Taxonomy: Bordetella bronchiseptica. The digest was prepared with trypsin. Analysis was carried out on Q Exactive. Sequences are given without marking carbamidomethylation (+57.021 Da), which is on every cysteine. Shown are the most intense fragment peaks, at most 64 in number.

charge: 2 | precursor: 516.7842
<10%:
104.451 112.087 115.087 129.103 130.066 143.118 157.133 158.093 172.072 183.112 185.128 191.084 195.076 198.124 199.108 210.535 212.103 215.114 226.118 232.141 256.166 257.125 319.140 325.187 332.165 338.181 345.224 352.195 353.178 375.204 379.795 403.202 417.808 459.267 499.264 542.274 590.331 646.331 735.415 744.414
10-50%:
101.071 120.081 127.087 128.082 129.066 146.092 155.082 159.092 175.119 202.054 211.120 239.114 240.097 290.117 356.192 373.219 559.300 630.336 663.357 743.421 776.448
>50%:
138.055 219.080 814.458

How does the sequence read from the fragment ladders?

Precursor (2+) at m/z 516.7842: neutral mass 1031.554 Da.

y ions read from the C-terminal end; the starting point is water plus a proton (19.018):
y1 175.119: +156.101 = R
y2 232.141: +57.022 = G
y3 345.224: +113.083 = L/I
y4 459.267: +114.043 = N
y6 663.357: +204.090 = a gap, perhaps F + G
y7 776.448: +113.091 = L/I
Intact peptide (MH+) less the final y ion: 256.11 = perhaps Q + Q

From these steps alone: {256.11}L{204.090}NLGR. Each L may be isoleucine.

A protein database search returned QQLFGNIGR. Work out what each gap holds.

- QQ: calculated 256.117, observed 256.11
- FG: calculated 204.090, observed 204.090
Its calculated mass is 1031.551 Da, and the precursor gives 1031.554.

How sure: 99%
What each peak is: a1 at 101.07 | imm(R-NH3) at 112.09 | imm(F) at 120.08 | y1-NH3 at 158.09 | y1 at 175.12 | y2-NH3 at 215.11 | y2 at 232.14 | b2-H2O at 239.11 | b2-NH3 at 240.10 | b2 at 257.13 | internal FGN at 319.14 | y3 at 345.22 | b3-H2O at 352.20 | b3-NH3 at 353.18 | y4 at 459.27 | b4-H2O at 499.26 | y6-NH3 at 646.33 | y6 at 663.36 | y7 at 776.45
Likely interfering peptide: AM(ox)AIAWPTR/2 at m/z 516.77, with b2 at 219.08 | b3 at 290.12 | y3 at 373.22 | b4 at 403.20 | y4 at 559.30 | y5 at 630.34 | y6 at 743.42 | y7 at 814.46